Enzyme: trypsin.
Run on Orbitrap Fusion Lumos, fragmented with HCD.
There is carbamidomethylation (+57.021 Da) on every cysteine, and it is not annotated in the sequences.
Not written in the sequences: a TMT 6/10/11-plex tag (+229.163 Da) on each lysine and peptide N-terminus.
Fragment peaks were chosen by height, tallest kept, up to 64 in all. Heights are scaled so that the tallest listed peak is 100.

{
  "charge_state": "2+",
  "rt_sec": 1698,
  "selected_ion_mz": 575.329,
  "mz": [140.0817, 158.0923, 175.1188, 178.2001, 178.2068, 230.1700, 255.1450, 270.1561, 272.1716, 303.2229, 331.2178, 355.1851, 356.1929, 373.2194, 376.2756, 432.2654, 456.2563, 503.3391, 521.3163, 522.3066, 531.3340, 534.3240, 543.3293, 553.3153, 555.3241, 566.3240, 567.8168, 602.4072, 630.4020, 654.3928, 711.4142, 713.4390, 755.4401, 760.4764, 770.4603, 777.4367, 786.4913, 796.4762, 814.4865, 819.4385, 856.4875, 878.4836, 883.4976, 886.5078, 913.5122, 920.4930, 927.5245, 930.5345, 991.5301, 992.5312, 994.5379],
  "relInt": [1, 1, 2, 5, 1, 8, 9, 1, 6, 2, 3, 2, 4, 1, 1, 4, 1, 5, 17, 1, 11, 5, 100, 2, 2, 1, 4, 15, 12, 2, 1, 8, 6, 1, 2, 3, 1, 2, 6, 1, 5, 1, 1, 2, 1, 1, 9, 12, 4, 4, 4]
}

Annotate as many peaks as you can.
175.1188 y1+ +R | 272.1716 y2+ +P | 373.2194 y3+ +T | 819.4385 y7+ | 331.2178 b1+ +T | 432.2654 b2+ +T | 531.3340 b3+ +V | 630.4020 b4+ +V | 777.4367 b5+ +M(+15.99) | 878.4836 b6+ +T | 158.0923 y1-NH3+ | 255.1450 y2-NH3+ | 356.1929 y3-NH3+ | 456.2563 y4-CH4SO+ | 555.3241 y5-CH4SO+ | 654.3928 y6-CH4SO+ | 755.4401 y7-CH4SO+ | 713.4390 b5-CH4SO+ | 814.4865 b6-CH4SO+ | 303.2229 a1+ | 503.3391 a3+ | 602.4072 a4+ | 543.3293 prec-CH4SO++ | 566.3240 prec-H2O++ | 230.1700 tag ion

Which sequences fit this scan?
TTVVM(+15.99)TPR
Reliability: 99%

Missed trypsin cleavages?
Missed sites: 0.

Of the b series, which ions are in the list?
b1, b2, b3, b4, b5 and b6.

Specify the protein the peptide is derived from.
Prothrombin (F2, P19221), residues 193 to 200.

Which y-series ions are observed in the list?
y1, y2, y3 and y7.